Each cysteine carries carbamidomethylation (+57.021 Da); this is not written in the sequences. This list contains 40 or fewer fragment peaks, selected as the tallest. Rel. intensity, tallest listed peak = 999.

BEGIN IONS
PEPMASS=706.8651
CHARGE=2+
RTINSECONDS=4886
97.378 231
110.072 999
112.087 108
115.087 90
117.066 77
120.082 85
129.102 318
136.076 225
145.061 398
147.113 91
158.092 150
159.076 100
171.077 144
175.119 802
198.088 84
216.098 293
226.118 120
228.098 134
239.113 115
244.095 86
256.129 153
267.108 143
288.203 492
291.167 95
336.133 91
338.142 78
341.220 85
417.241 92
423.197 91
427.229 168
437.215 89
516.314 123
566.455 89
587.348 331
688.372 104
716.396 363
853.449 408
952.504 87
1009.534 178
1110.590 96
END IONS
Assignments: y1 +R at 175.119; y2 +L at 288.203; y3 +E at 417.241; y4 +V at 516.314; y5 +A at 587.348; y6 +E at 716.396; y7 +H at 853.449; y7(2+) at 427.229; y8 +V at 952.504; y9 +G at 1009.534; y10 +T at 1110.590; b2 +SG at 145.061; b3 +A at 216.098; y1-NH3 at 158.092; b3-H2O at 198.088; a2 at 117.066; int(AS) at 159.076; int(HE-CO) at 239.113; int(HE) at 267.108; int(GVHE) at 423.197; int(VHEA) at 437.215; immonium H at 110.072; immonium R-NH3 at 112.087
Likeliest peptide: SGASTGVHEAVELR
Probability correct: 0.99
Lower-ranked matches: none
Calculated mass: 1411.7056 Da; Error: +7.1 ppm; Cleavages seen: 12 of 13; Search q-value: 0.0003; Peptide ends: one end was not made by the enzyme; Order not fixed by the main ion series: S1-G2

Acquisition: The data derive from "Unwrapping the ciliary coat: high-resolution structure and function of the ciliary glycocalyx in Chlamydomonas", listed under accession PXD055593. Species of origin: Chlamydomonas reinhardtii. The sample: strain: M32; genotype: wild type; material: isolated cilia. Cleavage enzyme: trypsin. MS2 spectra: HCD, acquired on Q Exactive HF.